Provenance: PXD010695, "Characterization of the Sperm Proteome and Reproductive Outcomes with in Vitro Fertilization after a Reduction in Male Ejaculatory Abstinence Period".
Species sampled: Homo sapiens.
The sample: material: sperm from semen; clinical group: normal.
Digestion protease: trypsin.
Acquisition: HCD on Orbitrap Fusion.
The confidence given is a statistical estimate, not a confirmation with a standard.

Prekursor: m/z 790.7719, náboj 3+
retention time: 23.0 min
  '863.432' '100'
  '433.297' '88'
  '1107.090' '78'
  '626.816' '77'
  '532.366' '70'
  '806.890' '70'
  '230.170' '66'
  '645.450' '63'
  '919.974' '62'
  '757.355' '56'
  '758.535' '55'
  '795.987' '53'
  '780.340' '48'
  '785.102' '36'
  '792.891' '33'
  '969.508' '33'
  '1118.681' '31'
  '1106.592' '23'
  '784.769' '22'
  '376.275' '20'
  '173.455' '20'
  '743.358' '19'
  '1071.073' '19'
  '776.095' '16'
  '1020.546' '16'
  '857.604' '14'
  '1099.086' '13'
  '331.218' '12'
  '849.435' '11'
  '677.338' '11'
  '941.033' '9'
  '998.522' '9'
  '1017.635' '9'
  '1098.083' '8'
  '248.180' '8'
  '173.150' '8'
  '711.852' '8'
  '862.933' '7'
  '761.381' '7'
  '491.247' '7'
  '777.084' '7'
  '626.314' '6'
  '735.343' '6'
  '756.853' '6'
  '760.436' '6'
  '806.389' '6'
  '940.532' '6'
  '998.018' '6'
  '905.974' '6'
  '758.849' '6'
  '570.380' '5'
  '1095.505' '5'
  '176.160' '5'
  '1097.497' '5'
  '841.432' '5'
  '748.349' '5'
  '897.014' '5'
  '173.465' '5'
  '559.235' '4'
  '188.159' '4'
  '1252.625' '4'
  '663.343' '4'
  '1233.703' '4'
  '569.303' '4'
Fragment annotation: 376.275 (y1 +K[+229.1629]), 433.297 (y2 +G), 532.366 (y3 +V), 645.450 (y4 +L), 758.535 (y5 +L), 857.604 (y6 +V), 1017.635 (y7 +C[+57.0215]), 1118.681 (y8 +T), 1233.703 (y9 +D), 795.987 (y10^2 +K[+229.1629]), 897.014 (y12^2 +SD), 940.532 (y13^2 +S), 1020.546 (y14^2 +C[+57.0215]), 331.218 (b1 +[+229.1629]-T), 491.247 (b2 +C[+57.0215]), 780.340 (b5 +SSD), 569.303 (b6^2 +K[+229.1629]), 1252.625 (b7 +D), 626.816 (b7^2), 677.338 (b8^2 +T), 757.355 (b9^2 +C[+57.0215]), 806.890 (b10^2 +V), 863.432 (b11^2 +L), 919.974 (b12^2 +L), 969.508 (b13^2 +V), 998.018 (b14^2 +G), 748.349 (b9-H2O^2), 784.769 (precursor-H2O^3), 785.102 (precursor-NH3^3), 230.170 (tag ion), 941.033 (y13^2 iso1), 998.522 (b14^2 iso1)
Best hit: [+229.1629]-TC[+57.0215]SSDK[+229.1629]DTC[+57.0215]VLLVGK[+229.1629] (99%)
Chemical formula: C92[13C]12H179N22[15N]3O32S2
Matched intensity: 74%
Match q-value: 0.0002
Source protein: phospholipase A2 inhibitor and Ly6/PLAUR domain-containing protein (PINLYP, A6NC86)
Observed mass: 2369.294 Da
Residues the ladder does not order: S4-D5